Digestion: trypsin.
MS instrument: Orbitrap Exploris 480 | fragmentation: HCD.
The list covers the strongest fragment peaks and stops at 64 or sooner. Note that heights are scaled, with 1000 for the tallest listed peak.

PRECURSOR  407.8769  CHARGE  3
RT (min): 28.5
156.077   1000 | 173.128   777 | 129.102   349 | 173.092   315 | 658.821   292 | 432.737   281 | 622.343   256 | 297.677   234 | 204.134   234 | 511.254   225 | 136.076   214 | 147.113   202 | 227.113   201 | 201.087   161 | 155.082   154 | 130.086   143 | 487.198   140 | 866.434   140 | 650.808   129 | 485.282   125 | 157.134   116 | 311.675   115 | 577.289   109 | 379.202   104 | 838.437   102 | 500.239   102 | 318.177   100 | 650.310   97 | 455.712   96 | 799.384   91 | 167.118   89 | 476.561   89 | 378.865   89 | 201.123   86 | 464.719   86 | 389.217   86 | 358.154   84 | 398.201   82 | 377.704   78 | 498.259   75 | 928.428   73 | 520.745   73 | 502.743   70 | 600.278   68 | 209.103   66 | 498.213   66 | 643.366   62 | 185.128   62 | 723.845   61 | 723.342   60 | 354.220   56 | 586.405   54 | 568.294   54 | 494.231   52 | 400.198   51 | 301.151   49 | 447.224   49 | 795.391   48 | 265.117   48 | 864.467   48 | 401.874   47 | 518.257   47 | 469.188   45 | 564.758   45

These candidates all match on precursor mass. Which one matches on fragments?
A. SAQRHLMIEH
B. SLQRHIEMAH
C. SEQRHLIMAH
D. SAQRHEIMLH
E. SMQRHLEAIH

B

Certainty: near certain
What each peak is:
ion	m/z
y1	156.08
y2	227.11
y3	358.15
y4	487.20
y5	600.28
y7 2+	447.22
y8 2+	511.25
y9 3+	378.87
b2	201.12
b4	485.28
b5	622.34
b5 2+	311.68
b7	864.47
b7 2+	432.74
b8 2+	498.26
y2-H2O	209.10
y4-H2O	469.19
y8-NH3 2+	502.74
a2	173.13
parent-H2O 3+	401.87
y9 3+ M+1	379.20